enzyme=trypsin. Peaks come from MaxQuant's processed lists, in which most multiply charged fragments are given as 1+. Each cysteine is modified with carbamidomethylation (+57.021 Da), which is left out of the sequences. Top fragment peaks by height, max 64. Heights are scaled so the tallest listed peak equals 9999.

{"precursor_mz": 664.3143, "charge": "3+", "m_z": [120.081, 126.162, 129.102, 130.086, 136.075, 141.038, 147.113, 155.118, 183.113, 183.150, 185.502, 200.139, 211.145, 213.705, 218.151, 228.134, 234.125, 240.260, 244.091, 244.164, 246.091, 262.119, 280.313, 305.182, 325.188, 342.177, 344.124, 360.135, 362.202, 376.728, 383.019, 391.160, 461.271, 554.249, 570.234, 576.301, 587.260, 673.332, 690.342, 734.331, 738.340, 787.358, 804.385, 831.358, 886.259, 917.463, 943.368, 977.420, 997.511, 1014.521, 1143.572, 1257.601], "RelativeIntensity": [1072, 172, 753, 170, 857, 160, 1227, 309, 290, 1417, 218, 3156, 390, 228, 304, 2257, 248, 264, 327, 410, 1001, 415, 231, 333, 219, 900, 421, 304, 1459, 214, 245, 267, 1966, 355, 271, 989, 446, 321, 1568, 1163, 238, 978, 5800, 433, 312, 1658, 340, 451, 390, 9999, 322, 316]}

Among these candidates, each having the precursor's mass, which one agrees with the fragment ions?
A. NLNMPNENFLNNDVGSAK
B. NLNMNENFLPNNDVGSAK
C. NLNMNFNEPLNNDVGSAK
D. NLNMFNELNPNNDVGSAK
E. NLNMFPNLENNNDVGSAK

NLNMNFNEPLNNDVGSAK, listed as C. Matched b and y ion counts: 11 for A, 13 for B, 17 for C, 12 for D and 10 for E.

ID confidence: 99%
Assigned peaks:
| m/z | ion |
|---|---|
| 120.081 | imm. F |
| 129.102 | y1-H2O |
| 130.086 | y1-NH3 |
| 147.113 | y1 |
| 183.150 | PL-CO internal |
| 200.139 | a2 |
| 211.145 | PL internal |
| 218.151 | y2 |
| 228.134 | b2 |
| 234.125 | NF-CO internal |
| 244.091 | NE internal |
| 246.091 | NM internal |
| 262.119 | NF internal |
| 305.182 | y3 |
| 325.188 | PLN internal |
| 342.177 | b3 |
| 360.135 | NMN internal |
| 362.202 | y4 |
| 391.160 | FNE internal |
| 461.271 | y5 |
| 570.234 | b5-NH3 |
| 576.301 | y6 |
| 587.260 | b5 |
| 690.342 | y7 |
| 734.331 | b6 |
| 787.358 | y8-NH3 |
| 804.385 | y8 |
| 831.358 | b7-NH3 |
| 917.463 | y9 |
| 977.420 | b8 |
| 997.511 | y10-NH3 |
| 1014.521 | y10 |
| 1143.572 | y11 |
| 1257.601 | y12 |